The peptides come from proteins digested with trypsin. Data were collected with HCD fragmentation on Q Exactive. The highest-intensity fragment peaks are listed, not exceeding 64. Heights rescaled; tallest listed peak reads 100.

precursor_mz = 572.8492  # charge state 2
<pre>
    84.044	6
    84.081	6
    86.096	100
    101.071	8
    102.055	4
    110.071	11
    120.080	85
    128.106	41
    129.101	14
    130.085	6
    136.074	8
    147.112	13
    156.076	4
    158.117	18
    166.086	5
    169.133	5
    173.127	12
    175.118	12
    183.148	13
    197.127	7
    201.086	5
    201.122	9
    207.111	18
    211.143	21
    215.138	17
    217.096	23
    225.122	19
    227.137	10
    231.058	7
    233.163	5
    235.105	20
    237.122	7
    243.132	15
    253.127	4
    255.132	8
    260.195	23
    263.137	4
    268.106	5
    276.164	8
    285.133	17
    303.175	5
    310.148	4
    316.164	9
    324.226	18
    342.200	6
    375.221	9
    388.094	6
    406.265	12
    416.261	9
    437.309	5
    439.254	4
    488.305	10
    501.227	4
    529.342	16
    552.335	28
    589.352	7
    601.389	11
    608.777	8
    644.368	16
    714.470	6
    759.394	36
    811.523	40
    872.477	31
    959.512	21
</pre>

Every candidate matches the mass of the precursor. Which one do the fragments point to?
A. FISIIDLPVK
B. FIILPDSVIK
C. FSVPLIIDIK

Candidate C: FSVPLIIDIK.

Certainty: 0.99
Assigned peaks:
m/z 147.112: y1
m/z 260.195: y2
m/z 375.221: y3
m/z 488.305: y4
m/z 601.389: y5
m/z 714.470: y6
m/z 811.523: y7
m/z 406.265: y7 2+
m/z 235.105: b2
m/z 129.101: y1-H2O
m/z 130.085: y1-NH3
m/z 217.096: b2-H2O
m/z 316.164: b3-H2O
m/z 207.111: a2
m/z 169.133: int VP-CO
m/z 183.148: int PL-CO
m/z 197.127: int VP
m/z 211.143: int PL
m/z 324.226: int PLI
m/z 342.200: int IID
m/z 437.309: int PLII
m/z 552.335: int PLIID
m/z 84.081: immonium K-NH3
m/z 86.096: immonium L/I
m/z 120.080: immonium F